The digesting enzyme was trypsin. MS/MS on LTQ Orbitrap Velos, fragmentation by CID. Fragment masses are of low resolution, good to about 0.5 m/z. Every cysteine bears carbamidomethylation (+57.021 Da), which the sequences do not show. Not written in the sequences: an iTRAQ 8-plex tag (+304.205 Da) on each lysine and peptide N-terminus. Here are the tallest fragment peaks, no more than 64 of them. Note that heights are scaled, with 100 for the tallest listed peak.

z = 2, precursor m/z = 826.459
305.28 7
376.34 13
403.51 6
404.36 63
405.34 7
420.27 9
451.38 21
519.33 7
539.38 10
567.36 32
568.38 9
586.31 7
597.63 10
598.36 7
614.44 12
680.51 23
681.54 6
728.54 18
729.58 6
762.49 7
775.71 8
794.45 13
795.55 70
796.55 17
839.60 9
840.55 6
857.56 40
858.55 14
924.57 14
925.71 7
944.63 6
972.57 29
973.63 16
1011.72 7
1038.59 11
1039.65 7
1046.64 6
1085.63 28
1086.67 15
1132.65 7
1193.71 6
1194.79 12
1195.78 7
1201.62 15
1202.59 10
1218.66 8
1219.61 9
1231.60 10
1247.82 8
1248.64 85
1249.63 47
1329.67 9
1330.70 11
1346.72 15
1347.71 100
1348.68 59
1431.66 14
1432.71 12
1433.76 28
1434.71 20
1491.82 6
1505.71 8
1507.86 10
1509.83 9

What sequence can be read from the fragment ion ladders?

Precursor m/z 826.459 at 2+ works out to 1650.903 Da neutral mass.

The y ladder begins at 19.018 (water plus a proton) and is read from the C-terminus:
y1 451.38: +432.36 = K(+304.21)
y2 614.44: +163.06 = Y
y3 728.54: +114.10 = N
y4 857.56: +129.02 = E
y5 972.57: +115.01 = D
y6 1085.63: +113.06 = L/I
y7 1248.64: +163.01 = Y
MH+ exceeds the last y ion by 403.27, corresponding to V with the terminal +304.21

b ladder from the N-terminus, baseline proton = 1.007:
b1 404.36: +403.35 = V with the terminal +304.21
b2 567.36: +163.00 = Y
b3 680.51: +113.15 = L/I
b4 795.55: +115.04 = D
b5 924.57: +129.02 = E
b6 1038.59: +114.02 = N
b7 1201.62: +163.03 = Y
MH+ minus water minus the last b ion: 432.28 = K(+304.21)

The spectrum matches VYLDENYK, whose calculated mass is 1650.908 Da. Caveat: nothing in these steps tells L from I.

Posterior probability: 99%
Matched peaks:
m/z 451.38: y1
m/z 614.44: y2
m/z 728.54: y3
m/z 857.56: y4
m/z 972.57: y5
m/z 1085.63: y6
m/z 1248.64: y7
m/z 404.36: b1
m/z 567.36: b2
m/z 680.51: b3
m/z 795.55: b4
m/z 924.57: b5
m/z 1038.59: b6
m/z 1201.62: b7
m/z 839.60: y4-18
m/z 420.27: y4-18^2
m/z 1231.60: y7-17
m/z 376.34: a1
m/z 539.38: a2
m/z 405.34: b1 13C
m/z 568.38: b2 13C
m/z 681.54: b3 13C
m/z 729.58: y3 13C
m/z 796.55: b4 13C
m/z 858.55: y4 13C
m/z 925.71: b5 13C
m/z 973.63: y5 13C
m/z 1039.65: b6 13C
m/z 1086.67: y6 13C
m/z 1202.59: b7 13C
m/z 1249.63: y7 13C